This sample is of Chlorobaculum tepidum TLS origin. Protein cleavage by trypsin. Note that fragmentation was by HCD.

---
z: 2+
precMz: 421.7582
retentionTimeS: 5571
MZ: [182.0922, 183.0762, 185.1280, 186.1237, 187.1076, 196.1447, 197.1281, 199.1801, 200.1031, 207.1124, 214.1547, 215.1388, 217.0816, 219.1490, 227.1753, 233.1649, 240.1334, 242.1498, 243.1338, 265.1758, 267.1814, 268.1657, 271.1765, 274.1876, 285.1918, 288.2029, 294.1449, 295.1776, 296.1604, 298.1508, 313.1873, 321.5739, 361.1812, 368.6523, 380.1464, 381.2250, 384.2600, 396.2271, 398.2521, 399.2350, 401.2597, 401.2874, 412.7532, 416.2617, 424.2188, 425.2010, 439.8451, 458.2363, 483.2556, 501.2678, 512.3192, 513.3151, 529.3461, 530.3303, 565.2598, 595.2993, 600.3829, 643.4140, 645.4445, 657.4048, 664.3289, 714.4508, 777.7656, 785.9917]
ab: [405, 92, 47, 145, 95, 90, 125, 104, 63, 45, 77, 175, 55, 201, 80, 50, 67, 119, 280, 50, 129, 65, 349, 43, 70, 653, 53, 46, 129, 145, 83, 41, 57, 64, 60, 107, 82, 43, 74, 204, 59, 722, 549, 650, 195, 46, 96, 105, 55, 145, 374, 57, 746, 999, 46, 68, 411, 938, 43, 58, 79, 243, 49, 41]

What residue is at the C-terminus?
Arginine (R)

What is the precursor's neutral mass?
Result 841.502 Da; calc: (m/z − 1.00728) × 2.

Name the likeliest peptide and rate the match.
#1 QALEILR: 99%

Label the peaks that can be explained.
y2 +LR at 288.20; y3 +I at 401.29; y4 +E at 530.33; y5 +L at 643.41; y6 +A at 714.45; b2 +QA at 200.10; b3 +L at 313.19; y2-NH3 at 271.18; y3-NH3 at 384.26; y4-H2O at 512.32; b2-H2O at 182.09; b2-NH3 at 183.08; b3-H2O at 295.18; b3-NH3 at 296.16; b4-H2O at 424.22; b4-NH3 at 425.20; a3 at 285.19; p-H2O^2 at 412.75; int(AL) at 185.13; int(IL-CO) at 199.18; int(LE-CO) at 215.14; int(IL) at 227.18; int(LE) at 243.13